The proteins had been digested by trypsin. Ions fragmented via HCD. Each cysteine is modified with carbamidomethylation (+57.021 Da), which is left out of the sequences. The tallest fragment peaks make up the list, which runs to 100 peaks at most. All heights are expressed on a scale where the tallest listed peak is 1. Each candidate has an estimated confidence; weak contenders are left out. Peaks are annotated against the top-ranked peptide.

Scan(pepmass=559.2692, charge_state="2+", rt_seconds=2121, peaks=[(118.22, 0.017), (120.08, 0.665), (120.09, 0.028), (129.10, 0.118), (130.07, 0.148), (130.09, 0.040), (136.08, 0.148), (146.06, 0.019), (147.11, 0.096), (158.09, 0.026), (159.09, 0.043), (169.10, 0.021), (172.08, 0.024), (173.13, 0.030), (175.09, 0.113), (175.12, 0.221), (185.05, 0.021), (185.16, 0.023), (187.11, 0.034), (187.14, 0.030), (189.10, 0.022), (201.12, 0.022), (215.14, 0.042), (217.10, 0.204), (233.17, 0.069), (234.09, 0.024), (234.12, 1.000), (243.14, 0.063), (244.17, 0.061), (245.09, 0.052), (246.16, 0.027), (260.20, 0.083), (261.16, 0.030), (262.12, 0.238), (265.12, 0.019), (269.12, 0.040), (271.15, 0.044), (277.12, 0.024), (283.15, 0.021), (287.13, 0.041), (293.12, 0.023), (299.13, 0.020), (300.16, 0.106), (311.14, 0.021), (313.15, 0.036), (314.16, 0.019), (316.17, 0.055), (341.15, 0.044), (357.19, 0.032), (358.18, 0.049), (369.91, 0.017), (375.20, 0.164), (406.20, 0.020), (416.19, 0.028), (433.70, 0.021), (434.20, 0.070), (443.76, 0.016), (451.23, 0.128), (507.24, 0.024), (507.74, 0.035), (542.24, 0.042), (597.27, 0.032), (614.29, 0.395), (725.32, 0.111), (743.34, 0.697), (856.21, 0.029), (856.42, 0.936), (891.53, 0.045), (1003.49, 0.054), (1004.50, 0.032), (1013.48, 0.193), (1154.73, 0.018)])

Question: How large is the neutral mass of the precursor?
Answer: Using (m/z − 1.00728) × 2, the mass is 1116.524 Da.

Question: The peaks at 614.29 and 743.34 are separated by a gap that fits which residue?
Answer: The residue matching the gap of 129.05 is glutamate (E), residue mass 129.04.

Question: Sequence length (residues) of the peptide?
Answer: A total of 8 residues.

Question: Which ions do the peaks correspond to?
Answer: y1 +R (175.12), y3 +FE (451.23), y4 +Y (614.29), y5 +E (743.34), y6 +L (856.42), y7 +F (1003.49), b2 +NF (262.12), b3 +L (375.20), y1-NH3 (158.09), y2-NH3 (287.13), y3-NH3 (434.20), y4-NH3 (597.27), y4-NH3 2+ (299.13), y5-H2O (725.32), b2-NH3 (245.09), b3-H2O (357.19), b3-NH3 (358.18), a2 (234.12), LE-CO internal (215.14), FL-CO internal (233.17), LE internal (243.14), FL internal (261.16), EY-CO internal (265.12), FE internal (277.12), EY internal (293.12), YF internal (311.14), LEY internal (406.20), immonium F (120.08), immonium Y (136.08)

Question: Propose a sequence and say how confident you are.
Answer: NFLEYFER
How sure: confident
Lower-ranked matches: none found

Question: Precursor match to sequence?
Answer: The error is -0.1 ppm, given a calculated m/z of 559.2693.